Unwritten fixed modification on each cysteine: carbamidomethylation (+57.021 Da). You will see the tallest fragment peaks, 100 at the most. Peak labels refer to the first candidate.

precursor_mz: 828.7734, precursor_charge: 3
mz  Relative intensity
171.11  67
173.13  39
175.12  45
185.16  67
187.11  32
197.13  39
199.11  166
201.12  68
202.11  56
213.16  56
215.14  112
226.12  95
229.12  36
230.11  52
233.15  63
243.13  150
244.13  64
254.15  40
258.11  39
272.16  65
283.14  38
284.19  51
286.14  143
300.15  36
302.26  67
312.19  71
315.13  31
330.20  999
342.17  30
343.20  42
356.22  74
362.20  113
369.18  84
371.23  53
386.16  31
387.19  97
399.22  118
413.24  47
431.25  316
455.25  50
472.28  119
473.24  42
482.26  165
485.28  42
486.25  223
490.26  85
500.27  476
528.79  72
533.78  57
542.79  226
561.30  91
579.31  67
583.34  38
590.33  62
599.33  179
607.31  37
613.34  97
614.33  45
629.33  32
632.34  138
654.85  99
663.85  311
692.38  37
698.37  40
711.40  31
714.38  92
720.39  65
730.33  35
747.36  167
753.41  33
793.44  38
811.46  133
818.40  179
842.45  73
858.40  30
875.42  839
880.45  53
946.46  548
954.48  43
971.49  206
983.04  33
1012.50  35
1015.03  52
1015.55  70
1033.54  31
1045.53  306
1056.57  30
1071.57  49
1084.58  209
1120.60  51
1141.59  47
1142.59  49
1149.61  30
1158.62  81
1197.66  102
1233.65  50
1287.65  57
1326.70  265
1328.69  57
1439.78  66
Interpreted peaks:
m/z 171.11: int VA
m/z 185.16: int IV-CO
m/z 187.11: int SV
m/z 201.12: y2-NH3
m/z 213.16: int IV
m/z 215.14: int EL-CO
m/z 230.11: int TQ
m/z 243.13: int EL
m/z 258.11: int QE
m/z 315.13: int AGAD
m/z 356.22: int ELL
m/z 362.20: y4
m/z 386.16: int DAAQ
m/z 413.24: int EIVA
m/z 473.24: y5-NH3
m/z 486.25: b9++
m/z 490.26: y5
m/z 533.78: b10-H2O++
m/z 542.79: b10++
m/z 561.30: y6
m/z 590.33: b11-H2O++
m/z 599.33: b11++
m/z 613.34: b6
m/z 614.33: y7-H2O
m/z 632.34: y7
m/z 654.85: b12-H2O++
m/z 663.85: b12++
m/z 711.40: b13-H2O++
m/z 714.38: b7
m/z 720.39: b13++
m/z 747.36: y8
m/z 818.40: y9
m/z 842.45: b8
m/z 858.40: y10-NH3
m/z 875.42: y10
m/z 946.46: y11
m/z 971.49: b9
m/z 1045.53: y12
m/z 1084.58: b10
m/z 1141.59: y13-NH3
m/z 1142.59: y13-NH3 13C
m/z 1158.62: y13
m/z 1197.66: b11
m/z 1287.65: y14
m/z 1326.70: b12
m/z 1439.78: b13
Peptide candidates:
#1 ARQASVTQELLEIVAGADAAQSGAK	secure, 99%
Modified residues: none
Formula: C104H178N32O38
Calculated monoisotopic mass: 2483.2980 Da
Intensity explained: 55%
Taxon: Ectocarpus siliculosus
Observed mass: 2483.298 Da
Residues the ladder does not order: A1-V6, S22-K25

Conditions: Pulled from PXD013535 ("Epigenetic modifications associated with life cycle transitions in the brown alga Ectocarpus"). Sampled organism(s): Ectocarpus siliculosus. Digestion: trypsin. The instrument in this experiment was Q Exactive HF-X; ions were fragmented by HCD.